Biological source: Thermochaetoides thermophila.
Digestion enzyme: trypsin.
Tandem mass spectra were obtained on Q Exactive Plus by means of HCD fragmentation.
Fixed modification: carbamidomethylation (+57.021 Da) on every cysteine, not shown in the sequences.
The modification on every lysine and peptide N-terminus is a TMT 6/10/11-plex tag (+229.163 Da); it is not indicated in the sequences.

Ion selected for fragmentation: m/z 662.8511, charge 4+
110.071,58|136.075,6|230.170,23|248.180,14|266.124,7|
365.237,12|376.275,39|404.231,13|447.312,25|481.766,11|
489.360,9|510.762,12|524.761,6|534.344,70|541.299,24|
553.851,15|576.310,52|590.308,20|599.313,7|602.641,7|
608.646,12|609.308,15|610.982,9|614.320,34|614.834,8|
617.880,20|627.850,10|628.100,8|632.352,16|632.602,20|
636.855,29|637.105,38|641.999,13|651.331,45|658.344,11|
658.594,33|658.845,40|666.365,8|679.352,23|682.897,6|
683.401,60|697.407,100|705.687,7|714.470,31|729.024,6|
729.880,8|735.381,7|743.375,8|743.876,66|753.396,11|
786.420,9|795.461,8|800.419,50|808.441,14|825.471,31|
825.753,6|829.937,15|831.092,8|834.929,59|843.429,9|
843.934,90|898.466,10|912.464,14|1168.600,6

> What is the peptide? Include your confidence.
YTDKDFEELSHQYSAK
Confidence in the match: high

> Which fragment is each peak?
110.071 → imm. H
136.075 → imm. Y
230.170 → whole tag
266.124 → int. HQ
365.237 → a1
376.275 → y1
404.231 → y5-H2O++
447.312 → y2
481.766 → y6++
534.344 → y3
541.299 → b5++
608.646 → b11+++
609.308 → b3
614.834 → b6++
651.331 → b12+++
658.344 → precursor-H2O++++
658.594 → precursor-NH3++++
658.845 → precursor-NH3++++ isotope
679.352 → b7++
697.407 → y4
705.687 → b13+++
743.876 → b8++
800.419 → b9++
808.441 → y5-NH3
825.471 → y5
834.929 → b10-H2O++
843.934 → b10++
912.464 → b11++

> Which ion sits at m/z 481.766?
The peak at m/z 481.766 belongs to y6++, i.e. the last 6 residues (HQYSAK), charge 2+.

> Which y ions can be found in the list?
y1, y2, y3, y4, y5 and y6.

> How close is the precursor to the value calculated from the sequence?
The error is +0.6 ppm, given a calculated m/z of 662.8507.